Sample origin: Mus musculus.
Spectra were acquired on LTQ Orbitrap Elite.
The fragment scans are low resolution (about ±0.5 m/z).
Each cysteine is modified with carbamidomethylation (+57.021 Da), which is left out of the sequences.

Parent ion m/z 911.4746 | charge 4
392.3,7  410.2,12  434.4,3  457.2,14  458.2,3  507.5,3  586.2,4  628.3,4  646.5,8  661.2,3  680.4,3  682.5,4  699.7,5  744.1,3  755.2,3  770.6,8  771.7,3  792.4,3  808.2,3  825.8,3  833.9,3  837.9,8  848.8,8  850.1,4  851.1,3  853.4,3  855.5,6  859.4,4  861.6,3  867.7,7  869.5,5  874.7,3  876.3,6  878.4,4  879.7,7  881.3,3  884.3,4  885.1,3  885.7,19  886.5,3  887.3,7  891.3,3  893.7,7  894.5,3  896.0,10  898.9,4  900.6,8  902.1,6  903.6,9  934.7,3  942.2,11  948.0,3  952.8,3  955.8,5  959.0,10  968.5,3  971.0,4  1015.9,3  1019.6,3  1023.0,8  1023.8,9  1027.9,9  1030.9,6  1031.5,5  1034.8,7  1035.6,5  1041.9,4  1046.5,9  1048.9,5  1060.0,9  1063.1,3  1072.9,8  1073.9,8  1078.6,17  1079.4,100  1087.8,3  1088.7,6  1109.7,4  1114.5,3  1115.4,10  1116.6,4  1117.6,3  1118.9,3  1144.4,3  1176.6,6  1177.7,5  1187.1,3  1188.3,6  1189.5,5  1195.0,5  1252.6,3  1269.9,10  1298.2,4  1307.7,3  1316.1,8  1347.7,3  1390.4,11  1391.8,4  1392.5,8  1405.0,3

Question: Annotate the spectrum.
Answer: 410.2: b4 | 457.2: y4 | 458.2: y4 13C | 770.6: y7 | 771.7: y7 13C | 861.6: b9 | 885.7: y8 | 886.5: y8 13C | 959.0: b27+++ | 1019.6: b11 | 1046.5: y29+++

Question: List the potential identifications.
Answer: (-nh3)-QGKLPGPTVSASYSLEYGKAELEIQKDALEPGQR (confident, 99%)

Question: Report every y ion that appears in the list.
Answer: y4, y7, y8 and y29.

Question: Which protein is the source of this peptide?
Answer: Adenine phosphoribosyltransferase (Aprt, P08030), residues 89 to 122.

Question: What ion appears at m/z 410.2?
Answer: The peak at m/z 410.2 belongs to b4, i.e. the first 4 residues (QGKL), charge 1+.

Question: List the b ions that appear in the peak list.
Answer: b4, b9, b11 and b27.